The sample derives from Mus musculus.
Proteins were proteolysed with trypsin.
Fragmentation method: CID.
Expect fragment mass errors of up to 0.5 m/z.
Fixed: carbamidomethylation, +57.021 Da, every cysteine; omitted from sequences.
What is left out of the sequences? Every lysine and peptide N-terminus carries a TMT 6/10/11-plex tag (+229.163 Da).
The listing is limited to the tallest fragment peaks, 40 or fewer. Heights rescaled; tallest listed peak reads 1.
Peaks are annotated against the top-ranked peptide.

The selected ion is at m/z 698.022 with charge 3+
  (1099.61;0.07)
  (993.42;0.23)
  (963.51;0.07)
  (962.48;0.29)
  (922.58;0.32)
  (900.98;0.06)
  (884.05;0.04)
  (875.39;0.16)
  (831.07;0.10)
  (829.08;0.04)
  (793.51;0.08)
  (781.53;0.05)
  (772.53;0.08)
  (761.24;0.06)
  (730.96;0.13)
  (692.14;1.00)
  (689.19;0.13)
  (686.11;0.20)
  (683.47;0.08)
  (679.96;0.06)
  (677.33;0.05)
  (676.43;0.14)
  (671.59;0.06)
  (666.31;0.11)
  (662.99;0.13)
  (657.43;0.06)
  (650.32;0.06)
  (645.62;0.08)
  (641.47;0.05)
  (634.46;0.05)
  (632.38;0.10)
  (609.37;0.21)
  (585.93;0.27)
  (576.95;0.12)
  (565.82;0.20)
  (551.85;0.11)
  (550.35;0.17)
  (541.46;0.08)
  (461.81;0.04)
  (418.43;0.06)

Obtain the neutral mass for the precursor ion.
2091.044 Da. Working: subtract the proton mass 1.00728 from the m/z, then multiply by 3.

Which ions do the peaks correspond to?
632.38: y6
761.24: y7 +E
875.39: y8 +N
962.48: y9 +S
1099.61: y10 +H
550.35: y10++
585.93: y11++ +A
650.32: y12++ +E
793.51: b5
922.58: b6 +E
993.42: b7 +A
565.82: b8++ +H
609.37: b9++ +S
730.96: b11++ +NE
781.53: b12++ +T
541.46: y10-H2O++
576.95: y11-H2O++
641.47: y12-H2O++
676.43: b4-H2O
657.43: b10-H2O++
772.53: b12-H2O++
829.08: b13-H2O++
900.98: b15-H2O++
666.31: b10++ or a4
692.14: precursor-H2O+++
677.33: b4-H2O iso1
963.51: y9 iso1

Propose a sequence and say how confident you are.
- DTFTVEAHSNETIGSVR | high, 99%

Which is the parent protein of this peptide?
Ubiquitin carboxyl-terminal hydrolase 24 (Usp24, B1AY13), residues 968 to 984.

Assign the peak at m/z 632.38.
m/z 632.38 is y6: the last 6 residues (TIGSVR), charge 1+.